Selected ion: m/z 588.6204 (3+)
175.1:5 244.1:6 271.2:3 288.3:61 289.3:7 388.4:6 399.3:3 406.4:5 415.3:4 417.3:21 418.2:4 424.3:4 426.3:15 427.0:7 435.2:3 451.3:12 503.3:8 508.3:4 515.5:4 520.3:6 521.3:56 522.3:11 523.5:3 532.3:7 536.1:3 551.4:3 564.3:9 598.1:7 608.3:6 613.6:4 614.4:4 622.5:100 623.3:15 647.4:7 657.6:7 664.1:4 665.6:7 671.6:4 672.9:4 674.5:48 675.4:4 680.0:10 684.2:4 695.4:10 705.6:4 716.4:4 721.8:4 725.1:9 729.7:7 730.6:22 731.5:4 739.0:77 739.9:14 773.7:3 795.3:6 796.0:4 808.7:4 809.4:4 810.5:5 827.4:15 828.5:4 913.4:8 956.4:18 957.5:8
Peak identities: 175.1 [y1], 271.2 [y2-NH3], 288.3 [y2], 406.4 [b1], 417.3 [y3], 418.2 [y3+i], 426.3 [y6^2], 503.3 [b2-NH3], 520.3 [b2], 532.3 [y4], 622.5 [y9^2], 674.5 [b8^2], 680.0 [y10^2], 695.4 [y5], 739.0 [b9^2], 913.4 [b5]
Top candidate: (itraq8)-TNYDDRYDEIR [0.99]
Monoisotopic mass: 1762.8429 Da
Mass error: -2.0 ppm
Share of listed intensity explained: 52%
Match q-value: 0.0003
Measured neutral mass: 1762.839 Da
Order not shown by the fragments: Y3-D5

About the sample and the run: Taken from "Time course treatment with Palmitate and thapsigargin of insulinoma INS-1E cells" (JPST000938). Organism(s): Rattus rattus. Recorded for this sample: material: INS-1E insulinoma cells; strain: INS-1E. The proteins had been digested by trypsin. The fragmentation method was CID, and the measurements were made on LTQ Orbitrap Velos. The fragment scans are low resolution (about ±0.5 m/z).